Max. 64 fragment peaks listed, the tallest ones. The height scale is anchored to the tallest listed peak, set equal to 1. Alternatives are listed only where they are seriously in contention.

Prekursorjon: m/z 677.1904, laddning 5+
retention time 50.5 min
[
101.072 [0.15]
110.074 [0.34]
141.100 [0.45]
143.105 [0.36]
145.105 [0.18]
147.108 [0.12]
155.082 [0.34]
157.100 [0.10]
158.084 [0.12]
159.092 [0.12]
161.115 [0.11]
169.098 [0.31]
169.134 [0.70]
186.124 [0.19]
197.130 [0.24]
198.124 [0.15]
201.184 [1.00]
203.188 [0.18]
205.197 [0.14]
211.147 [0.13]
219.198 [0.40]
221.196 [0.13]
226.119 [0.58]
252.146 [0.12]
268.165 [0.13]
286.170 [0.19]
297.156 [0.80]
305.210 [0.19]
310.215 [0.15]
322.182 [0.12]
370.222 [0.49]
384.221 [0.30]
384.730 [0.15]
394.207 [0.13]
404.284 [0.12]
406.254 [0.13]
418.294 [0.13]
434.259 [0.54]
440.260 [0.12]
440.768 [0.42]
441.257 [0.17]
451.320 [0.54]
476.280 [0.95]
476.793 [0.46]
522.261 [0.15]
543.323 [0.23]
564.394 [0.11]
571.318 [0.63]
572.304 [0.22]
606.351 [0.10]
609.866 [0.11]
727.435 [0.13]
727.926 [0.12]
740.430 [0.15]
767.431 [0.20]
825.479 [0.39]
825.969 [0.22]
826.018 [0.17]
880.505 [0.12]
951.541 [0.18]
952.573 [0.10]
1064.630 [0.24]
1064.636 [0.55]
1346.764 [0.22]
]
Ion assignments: imm(Q) = 101.072; imm(H) = 110.074; internal PGA = 226.119; internal LPG = 268.165; internal PAQ = 297.156; cleaved tag = 305.210; b4++ = 384.221; internal PGAPA = 394.207; a1+ = 406.254; b1+ = 434.259; b5++ = 440.768; y1+ = 451.320; b6++ = 476.280; a2+ = 543.323; b2+ = 571.318; y7++ = 606.351; b9++ = 609.866; y9++ = 727.435; b4+ = 767.431; y11++ = 825.479; b5+ = 880.505; b6+ = 951.541; b7+ = 1064.636
Leading candidate: (itraq8)-EHPVLALPGAPAQFPVLEEHRPLQK(itraq8)
Est. probability: 0.90
Modifications: an iTRAQ 8-plex tag on the N-terminus and an iTRAQ 8-plex tag on K25
Chemical formula: C142[13C]14H249N41[15N]2O40
Calculated monoisotopic mass: 3380.9182 Da
Mass error: -0.8 ppm
Cleavages seen: 11 of 24
Precursor neutral mass: 3380.916 Da
Residues the ladder does not order: P3-V4, P8-G9, A10-F14, P15-V16, L17-E18, E19-Q24

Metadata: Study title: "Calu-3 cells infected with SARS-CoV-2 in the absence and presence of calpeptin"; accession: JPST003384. The sample under study is from Homo sapiens. Peptides were produced with trypsin as the protease. Instrument: TripleTOF 5600.